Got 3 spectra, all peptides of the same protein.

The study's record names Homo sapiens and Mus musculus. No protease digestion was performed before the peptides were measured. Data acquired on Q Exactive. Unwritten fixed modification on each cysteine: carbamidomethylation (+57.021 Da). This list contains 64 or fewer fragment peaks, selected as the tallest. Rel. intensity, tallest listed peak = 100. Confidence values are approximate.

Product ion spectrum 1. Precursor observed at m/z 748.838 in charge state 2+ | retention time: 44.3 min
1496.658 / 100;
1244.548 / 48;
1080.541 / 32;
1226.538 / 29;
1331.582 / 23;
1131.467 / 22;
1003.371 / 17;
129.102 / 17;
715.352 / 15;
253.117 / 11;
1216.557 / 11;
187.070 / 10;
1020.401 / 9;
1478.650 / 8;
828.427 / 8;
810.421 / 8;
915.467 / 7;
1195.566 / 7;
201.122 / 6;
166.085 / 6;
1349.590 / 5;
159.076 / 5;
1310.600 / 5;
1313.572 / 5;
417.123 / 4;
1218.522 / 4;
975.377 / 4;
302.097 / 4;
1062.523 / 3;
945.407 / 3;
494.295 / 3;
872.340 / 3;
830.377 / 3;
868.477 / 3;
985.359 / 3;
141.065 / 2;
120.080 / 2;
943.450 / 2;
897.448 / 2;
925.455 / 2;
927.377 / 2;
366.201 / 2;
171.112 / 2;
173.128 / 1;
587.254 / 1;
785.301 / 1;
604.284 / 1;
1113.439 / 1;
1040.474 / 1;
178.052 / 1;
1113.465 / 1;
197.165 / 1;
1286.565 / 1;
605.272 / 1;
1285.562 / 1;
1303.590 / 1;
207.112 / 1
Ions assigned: 166.09 -> y1, 253.12 -> y2, 366.20 -> y3, 494.30 -> y4, 1080.54 -> y9, 1195.57 -> y10, 1310.60 -> y11, 187.07 -> b2, 302.10 -> b3, 417.12 -> b4, 785.30 -> b7, 872.34 -> b8, 1003.37 -> b9, 1131.47 -> b10, 1244.55 -> b11, 1331.58 -> b12, 985.36 -> b9-H2O, 1113.47 -> b10-H2O, 1226.54 -> b11-H2O, 1313.57 -> b12-H2O, 159.08 -> a2, 975.38 -> a9, 1216.56 -> a11, 1303.59 -> a12, 1496.66 -> p, 173.13 -> internal LS-CO, 201.12 -> internal LS, 587.25 -> internal PDRSM, 715.35 -> internal PDRSMK, 120.08 -> immonium F
Candidate: GEDDPDRSMKLSF (confident)

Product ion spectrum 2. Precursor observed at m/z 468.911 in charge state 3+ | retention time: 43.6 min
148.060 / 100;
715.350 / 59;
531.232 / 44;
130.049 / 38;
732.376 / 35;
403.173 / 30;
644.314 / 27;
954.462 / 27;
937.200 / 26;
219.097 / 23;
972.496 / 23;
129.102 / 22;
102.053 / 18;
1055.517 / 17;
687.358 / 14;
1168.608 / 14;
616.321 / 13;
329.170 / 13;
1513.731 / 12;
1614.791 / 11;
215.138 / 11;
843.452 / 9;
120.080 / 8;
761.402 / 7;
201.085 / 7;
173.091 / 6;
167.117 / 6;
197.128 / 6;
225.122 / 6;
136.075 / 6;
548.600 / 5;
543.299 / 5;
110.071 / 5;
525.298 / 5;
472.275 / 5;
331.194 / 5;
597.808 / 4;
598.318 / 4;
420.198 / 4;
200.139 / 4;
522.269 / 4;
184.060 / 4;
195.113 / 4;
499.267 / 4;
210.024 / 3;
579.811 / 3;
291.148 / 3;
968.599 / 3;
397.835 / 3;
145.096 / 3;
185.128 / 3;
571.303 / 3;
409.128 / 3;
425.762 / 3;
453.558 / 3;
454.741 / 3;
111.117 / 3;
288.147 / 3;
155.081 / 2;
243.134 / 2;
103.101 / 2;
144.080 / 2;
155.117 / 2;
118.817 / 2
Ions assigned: 148.06 -> y1, 219.10 -> y2, 761.40 -> y7, 288.15 -> b2, 403.17 -> b3, 531.23 -> b4, 644.31 -> b5, 715.35 -> b6, 843.45 -> b7, 972.50 -> b8, 543.30 -> b9++, 130.05 -> y1-H2O, 201.09 -> y2-H2O, 1168.61 -> b10-H2O, 616.32 -> a5, 687.36 -> a6, 145.10 -> internal TA-CO, 155.08 -> internal TA-H2O, 173.09 -> internal TA, 185.13 -> internal LA, 197.13 -> internal LT-H2O, 200.14 -> internal AK, 215.14 -> internal LT, 225.12 -> internal EL-H2O, 243.13 -> internal EL, 472.28 -> internal KELT
Candidate: RMDQLAKELTAE (confident)

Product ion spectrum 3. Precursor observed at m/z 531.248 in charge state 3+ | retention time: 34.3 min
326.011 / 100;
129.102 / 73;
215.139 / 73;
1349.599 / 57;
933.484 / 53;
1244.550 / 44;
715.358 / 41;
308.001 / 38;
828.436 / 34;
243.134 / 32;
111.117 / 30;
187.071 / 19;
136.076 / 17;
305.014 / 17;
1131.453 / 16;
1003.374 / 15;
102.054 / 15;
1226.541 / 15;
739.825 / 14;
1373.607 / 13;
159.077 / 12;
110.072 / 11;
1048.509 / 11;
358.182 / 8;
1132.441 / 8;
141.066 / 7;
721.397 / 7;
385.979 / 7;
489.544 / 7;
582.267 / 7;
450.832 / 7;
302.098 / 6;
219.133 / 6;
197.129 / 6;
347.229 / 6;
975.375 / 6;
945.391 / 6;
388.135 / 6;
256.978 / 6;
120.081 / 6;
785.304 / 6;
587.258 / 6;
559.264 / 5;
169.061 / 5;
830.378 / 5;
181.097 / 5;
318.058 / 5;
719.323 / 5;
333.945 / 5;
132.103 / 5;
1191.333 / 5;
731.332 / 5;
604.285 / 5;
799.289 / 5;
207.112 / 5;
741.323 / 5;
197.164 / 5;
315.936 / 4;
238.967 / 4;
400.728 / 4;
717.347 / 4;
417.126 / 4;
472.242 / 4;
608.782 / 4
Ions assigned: 219.13 -> y2, 347.23 -> y3, 721.40 -> y6, 933.48 -> y8, 1048.51 -> y9, 582.27 -> y10++, 1349.60 -> y12, 739.83 -> y13++, 243.13 -> b2, 1373.61 -> b12, 215.14 -> a2, 302.10 -> internal GED, 417.13 -> internal GEDD, 587.26 -> internal PDRSM, 715.36 -> internal PDRSMK, 102.05 -> immonium E
Candidate: LEGEDDPDRSMKLS (confident)

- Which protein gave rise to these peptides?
  Chromogranin-A (Chga, P26339, Mus musculus).

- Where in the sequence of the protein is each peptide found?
  RMDQLAKELTAE (360-371), LEGEDDPDRSMKLS (374-387), GEDDPDRSMKLSF (376-388).

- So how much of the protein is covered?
  The peptides include 27 of the 463 residues of the protein (6%).